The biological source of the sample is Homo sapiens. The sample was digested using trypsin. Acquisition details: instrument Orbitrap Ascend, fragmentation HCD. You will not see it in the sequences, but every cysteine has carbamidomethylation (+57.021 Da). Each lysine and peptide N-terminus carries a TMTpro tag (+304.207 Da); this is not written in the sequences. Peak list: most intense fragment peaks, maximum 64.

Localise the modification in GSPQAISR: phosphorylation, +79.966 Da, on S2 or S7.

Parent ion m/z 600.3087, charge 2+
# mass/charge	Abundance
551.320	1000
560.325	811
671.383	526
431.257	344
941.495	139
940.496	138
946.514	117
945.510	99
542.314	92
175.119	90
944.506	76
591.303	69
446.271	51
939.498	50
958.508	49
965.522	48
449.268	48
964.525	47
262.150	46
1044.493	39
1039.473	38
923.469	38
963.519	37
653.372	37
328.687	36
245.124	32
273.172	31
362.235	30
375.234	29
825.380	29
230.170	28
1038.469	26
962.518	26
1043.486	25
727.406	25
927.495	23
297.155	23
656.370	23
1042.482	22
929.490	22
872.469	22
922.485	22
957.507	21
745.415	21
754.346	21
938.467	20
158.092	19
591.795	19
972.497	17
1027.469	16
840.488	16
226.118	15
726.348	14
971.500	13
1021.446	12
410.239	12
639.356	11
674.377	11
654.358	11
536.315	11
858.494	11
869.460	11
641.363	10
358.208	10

What is seen for y2 at 262.150, y4 at 446.271 and y6 at 671.383 fits S2 and does not fit S7. Site assignment: S2 (GS[+79.9663]PQAISR).

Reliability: 99%
Peak identities: y1-NH3 (158.092), y1 (175.119), internal PQ (226.118), y2-NH3 (245.124), y2 (262.150), internal PQA (297.155), y3-NH3 (358.208), b1 (362.235), y3 (375.234), internal PQAI (410.239), b2-H3PO4 (431.257), y4 (446.271), precursor-H3PO4(2+) (551.320), precursor-H2O(2+) (591.303), precursor-NH3(2+) (591.795), y6-H2O (653.372), y6-NH3 (654.358), b4-H3PO4 (656.370), y6 (671.383), a4 (726.348), b5-H3PO4 (727.406), b4 (754.346), b5 (825.380), b6-H3PO4 (840.488), b6 (938.467)